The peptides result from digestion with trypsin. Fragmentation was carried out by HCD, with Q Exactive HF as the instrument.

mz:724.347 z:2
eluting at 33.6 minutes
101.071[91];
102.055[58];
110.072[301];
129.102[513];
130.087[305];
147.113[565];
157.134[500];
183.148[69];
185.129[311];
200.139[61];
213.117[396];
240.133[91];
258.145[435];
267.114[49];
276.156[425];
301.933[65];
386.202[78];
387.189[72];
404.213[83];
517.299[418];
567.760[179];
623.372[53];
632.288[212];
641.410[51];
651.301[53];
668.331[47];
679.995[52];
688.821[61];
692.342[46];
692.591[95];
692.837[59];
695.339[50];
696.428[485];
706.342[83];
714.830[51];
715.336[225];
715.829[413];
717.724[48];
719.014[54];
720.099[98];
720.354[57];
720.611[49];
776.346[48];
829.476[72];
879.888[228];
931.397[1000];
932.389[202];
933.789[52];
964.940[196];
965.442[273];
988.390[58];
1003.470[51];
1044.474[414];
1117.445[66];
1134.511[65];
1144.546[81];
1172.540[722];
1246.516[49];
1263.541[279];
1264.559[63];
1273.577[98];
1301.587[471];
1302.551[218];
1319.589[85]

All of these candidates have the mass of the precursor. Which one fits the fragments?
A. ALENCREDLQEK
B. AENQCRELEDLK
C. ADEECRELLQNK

Candidate A: ALENCREDLQEK.

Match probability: 99%
Assignments: b8 (931.40), b10 (1172.54), y1 (147.11), y1-H2O (129.10), a2 (157.13), b11 (1301.59), y2-H2O (258.15), y2 (276.16), y4 (517.30), b9 (1044.47), precursor-NH3^2 (715.83), b2 (185.13), y1-NH3 (130.09), y10 (1263.54), precursor-H2O^2 (715.34), y10^2 (632.29), y9^2 (567.76), immonium Q (101.07), y3 (404.21), a10 (1144.55), y3-H2O (386.20), y3-NH3 (387.19), y9 (1134.51), y11^2 (688.82), immonium E (102.06), b11^2 (651.30), y8-NH3 (1003.47), y10-NH3 (1246.52)